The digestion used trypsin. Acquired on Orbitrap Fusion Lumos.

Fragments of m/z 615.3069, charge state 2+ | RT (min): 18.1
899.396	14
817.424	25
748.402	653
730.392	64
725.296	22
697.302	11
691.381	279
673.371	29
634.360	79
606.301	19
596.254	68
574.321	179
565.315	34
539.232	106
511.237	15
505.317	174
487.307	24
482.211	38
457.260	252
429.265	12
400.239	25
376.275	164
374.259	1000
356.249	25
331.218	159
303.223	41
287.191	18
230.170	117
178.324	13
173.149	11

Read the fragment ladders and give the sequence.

The precursor has m/z 615.3069 and charge 2+, which gives a neutral mass of 1228.599 Da.

The y ions, taken from the C-terminus, build up from water plus a proton (19.018):
y1 376.275: +357.257 = K(+229.16)
y2 505.317: +129.042 = E
y3 634.360: +129.043 = E
y4 691.381: +57.021 = G
y5 748.402: +57.021 = G
y6 899.396: +150.994 = C(+47.98)
From: last y ion; to: whole peptide (MH+); difference: 330.21 = T with the terminal +229.16

Series: b; read from: N-terminus; start: a proton (1.007):
b1 331.218: +330.211 = T with the terminal +229.16
b2 482.211: +150.993 = C(+47.98)
b3 539.232: +57.021 = G
b4 596.254: +57.022 = G
b5 725.296: +129.042 = E
MH+ - H2O - last b ion: 486.30 = a gap (could be E + K(+229.16), in either order)

Result: [TMT6plex]-TC[Trioxidation]GGEEK[TMT6plex], 1228.601 Da (calculated).

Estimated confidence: 90%
Fragment ions:
  376.275 y1
  505.317 y2
  634.360 y3
  691.381 y4
  748.402 y5
  899.396 y6
  331.218 b1
  482.211 b2
  539.232 b3
  596.254 b4
  725.296 b5
  487.307 y2-H2O
  673.371 y4-H2O
  730.392 y5-H2O
  303.223 a1
  511.237 a3
  697.302 a5
  606.301 parent-H2O++
  230.170 tag ion